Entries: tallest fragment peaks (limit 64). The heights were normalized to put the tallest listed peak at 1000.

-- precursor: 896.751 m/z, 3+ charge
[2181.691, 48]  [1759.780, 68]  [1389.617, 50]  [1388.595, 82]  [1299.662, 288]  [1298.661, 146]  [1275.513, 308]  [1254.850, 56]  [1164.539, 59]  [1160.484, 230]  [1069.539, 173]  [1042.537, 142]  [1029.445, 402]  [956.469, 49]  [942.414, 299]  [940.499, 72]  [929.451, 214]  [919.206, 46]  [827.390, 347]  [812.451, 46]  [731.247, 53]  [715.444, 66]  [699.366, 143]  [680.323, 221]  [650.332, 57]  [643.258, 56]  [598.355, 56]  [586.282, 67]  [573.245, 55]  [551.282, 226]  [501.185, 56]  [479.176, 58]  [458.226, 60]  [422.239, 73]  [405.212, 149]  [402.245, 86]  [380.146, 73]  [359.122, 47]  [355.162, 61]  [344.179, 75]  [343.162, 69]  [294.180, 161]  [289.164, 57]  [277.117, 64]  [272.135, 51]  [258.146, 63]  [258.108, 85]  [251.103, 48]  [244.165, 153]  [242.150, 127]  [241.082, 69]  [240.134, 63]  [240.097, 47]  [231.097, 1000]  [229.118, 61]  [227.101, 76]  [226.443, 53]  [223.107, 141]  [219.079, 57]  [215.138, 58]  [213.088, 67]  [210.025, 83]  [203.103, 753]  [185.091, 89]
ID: TELNDEKVLQELDMSDFEEQFK at M+1 (high, 90%)
Formula: C116H179N27O44S | Matched intensity: 67% | Cleavages seen: 16 of 21 | Protein: Formin-like protein 1 (FMNL1, O95466) | Location: 661-682 | Neutral mass: 2687.231 Da (M+1 peak) | Order taken from the database: T1-E2, E6-V8, Q10-E11, F21-K22
Assignments: 203.103 is a2, 213.088 is b2-H2O, 219.079 is internal MS, 229.118 is internal LD, 231.097 is b2, 240.097 is internal QE-H2O, 240.134 is internal EK-H2O, 242.150 is internal LQ, 258.108 is internal QE, 258.146 is internal EK, 277.117 is internal FE, 294.180 is y2, 343.162 is internal LND, 344.179 is b3, 405.212 is y3-NH3, 422.239 is y3, 458.226 is b4, 479.176 is internal SDFE, 551.282 is y4, 573.245 is b5, 680.323 is y5, 827.390 is y6, 929.451 is b8, 942.414 is y7, 1029.445 is y8, 1042.537 is b9, 1160.484 is y9, 1275.513 is y10, 1388.595 is y11

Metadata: Derived from Homo sapiens. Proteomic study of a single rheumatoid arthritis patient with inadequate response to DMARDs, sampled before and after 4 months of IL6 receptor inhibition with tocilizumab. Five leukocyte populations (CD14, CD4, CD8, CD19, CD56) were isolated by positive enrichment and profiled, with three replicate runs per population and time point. The sample: clinical group: rheumatoid arthritis; material: CD8+ T cells; method: LC-MS/MS Q Exactive. The experiment used HCD for fragmentation.